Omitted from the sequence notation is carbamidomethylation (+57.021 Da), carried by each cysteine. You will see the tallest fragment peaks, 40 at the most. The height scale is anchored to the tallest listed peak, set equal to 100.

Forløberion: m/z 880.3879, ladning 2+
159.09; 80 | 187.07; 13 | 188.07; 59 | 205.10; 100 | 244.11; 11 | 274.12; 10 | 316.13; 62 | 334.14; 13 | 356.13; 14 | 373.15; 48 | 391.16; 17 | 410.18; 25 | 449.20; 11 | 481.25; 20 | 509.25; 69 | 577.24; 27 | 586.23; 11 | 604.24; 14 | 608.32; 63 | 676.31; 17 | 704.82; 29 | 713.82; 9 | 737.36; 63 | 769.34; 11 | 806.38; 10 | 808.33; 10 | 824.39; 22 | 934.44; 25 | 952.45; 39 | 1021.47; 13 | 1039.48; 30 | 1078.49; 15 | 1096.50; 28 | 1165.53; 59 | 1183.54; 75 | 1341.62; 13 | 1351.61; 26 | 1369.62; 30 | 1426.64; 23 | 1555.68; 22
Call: GNTHVVESQSGSWGEW
Reliability: secure, 99%
Alternatives: none close
Error: +0.8 ppm | Bonds covered: 12 of 15 | Order not shown by the fragments: G1-H4
Annotated peaks: 205.10 (y1); 334.14 (y2); 391.16 (y3); 577.24 (y4); 808.33 (y7); 410.18 (b4); 509.25 (b5); 608.32 (b6); 737.36 (b7); 824.39 (b8); 952.45 (b9); 1039.48 (b10); 1096.50 (b11); 1183.54 (b12); 1369.62 (b13); 1426.64 (b14); 713.82 (b14++); 1555.68 (b15); 316.13 (y2-H2O); 373.15 (y3-H2O); 806.38 (b8-H2O); 934.44 (b9-H2O); 1021.47 (b10-H2O); 1078.49 (b11-H2O); 1165.53 (b12-H2O); 1351.61 (b13-H2O); 676.31 (b13-H2O++); 704.82 (b14-H2O++); 769.34 (b15-H2O++); 481.25 (a5); 1341.62 (a13); 187.07 (GE internal); 244.11 (WG internal); 274.12 (SW internal); 159.09 (imm. W)

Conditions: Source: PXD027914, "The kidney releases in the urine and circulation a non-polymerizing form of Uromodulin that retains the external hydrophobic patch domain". Species of origin: Homo sapiens. Recorded for this sample: method: Orbitrap Fusion Lumos, chymotrypsin digest, EThcD. For digestion, chymotrypsin was used. Peptides were fragmented with HCD.